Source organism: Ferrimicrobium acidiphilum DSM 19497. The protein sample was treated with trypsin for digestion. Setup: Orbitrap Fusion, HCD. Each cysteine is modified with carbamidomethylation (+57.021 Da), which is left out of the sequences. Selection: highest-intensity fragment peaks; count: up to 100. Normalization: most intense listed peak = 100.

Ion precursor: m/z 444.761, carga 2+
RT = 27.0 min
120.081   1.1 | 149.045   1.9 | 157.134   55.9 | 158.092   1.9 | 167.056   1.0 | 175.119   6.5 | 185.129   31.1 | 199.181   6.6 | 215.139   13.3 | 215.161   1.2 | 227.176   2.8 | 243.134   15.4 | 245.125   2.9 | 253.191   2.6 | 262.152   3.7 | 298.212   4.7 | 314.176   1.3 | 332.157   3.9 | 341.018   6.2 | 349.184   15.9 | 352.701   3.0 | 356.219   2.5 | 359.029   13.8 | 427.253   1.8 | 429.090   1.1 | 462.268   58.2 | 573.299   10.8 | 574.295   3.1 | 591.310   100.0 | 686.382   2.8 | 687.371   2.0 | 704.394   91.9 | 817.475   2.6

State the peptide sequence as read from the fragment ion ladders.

The precursor ion (m/z 444.761, charge 2+) has a neutral mass of 887.507 Da.

y series | from C-terminus | start H2O + H+ (19.018):
y1 175.119: +156.101 = R
y2 262.152: +87.033 = S
y3 349.184: +87.032 = S
y4 462.268: +113.084 = L/I
y5 591.310: +129.042 = E
y6 704.394: +113.084 = L/I
y7 817.475: +113.081 = L/I
Final y -> MH+: 71.04 = A

b series | from N-terminus | start H+ (1.007):
b2 185.129: +184.122 = tentatively A + L/I, order unknown
b3 298.212: +113.083 = L/I
b4 427.253: +129.041 = E

Peptide matched to the spectrum: ALIELSSR, computed mass 887.508 Da. The ladders do not distinguish L from I.

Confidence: very high
What each peak is:
  157.134 a(2)
  158.092 y(1)-NH3
  175.119 y(1)
  185.129 b(2)
  199.181 internal LI-CO
  215.139 internal IE-CO
  227.176 internal LI
  243.134 internal IE
  245.125 y(2)-NH3
  262.152 y(2)
  298.212 b(3)
  332.157 y(3)-NH3
  349.184 y(3)
  352.701 y(6)(2+)
  356.219 internal LIE
  427.253 b(4)
  462.268 y(4)
  573.299 y(5)-H2O
  591.310 y(5)
  686.382 y(6)-H2O
  687.371 y(6)-NH3
  704.394 y(6)
  817.475 y(7)